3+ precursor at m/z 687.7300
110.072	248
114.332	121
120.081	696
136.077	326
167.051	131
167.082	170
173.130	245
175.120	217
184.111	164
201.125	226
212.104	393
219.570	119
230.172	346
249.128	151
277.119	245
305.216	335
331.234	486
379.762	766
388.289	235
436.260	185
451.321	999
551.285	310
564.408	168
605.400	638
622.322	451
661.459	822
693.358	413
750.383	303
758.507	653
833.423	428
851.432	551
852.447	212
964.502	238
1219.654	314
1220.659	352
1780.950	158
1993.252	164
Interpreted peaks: 451.321 y1 | 661.459 y3 | 379.762 y4++ | 758.507 y4 | 851.432 b6 | 331.234 y3++ | 622.322 b3 | 833.423 b6-H2O | 693.358 b4 | 212.104 int. PN | 305.216 intact tag | 551.285 b2 | 750.383 b5 | 964.502 b7 | 436.260 b1 | 564.408 y2 | 184.111 int. PN-CO
Hits:
#1 (tmtpro)-MDAAGTLQPNPPLK(tmtpro) - 99%
PTMs: a TMTpro tag on the N-terminus and a TMTpro tag on K14
Mass error: +4.7 ppm
Matched intensity: 59%
Source protein: TNF receptor-associated factor 3 (Traf3, Q60803)
Residues: 7-20

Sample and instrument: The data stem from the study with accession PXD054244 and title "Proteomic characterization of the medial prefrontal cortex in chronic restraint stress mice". Biological source: Mus musculus. Sample details: material: medial prefrontal cortex. Cleaved with trypsin. Tandem mass spectra were obtained on Orbitrap Fusion Lumos.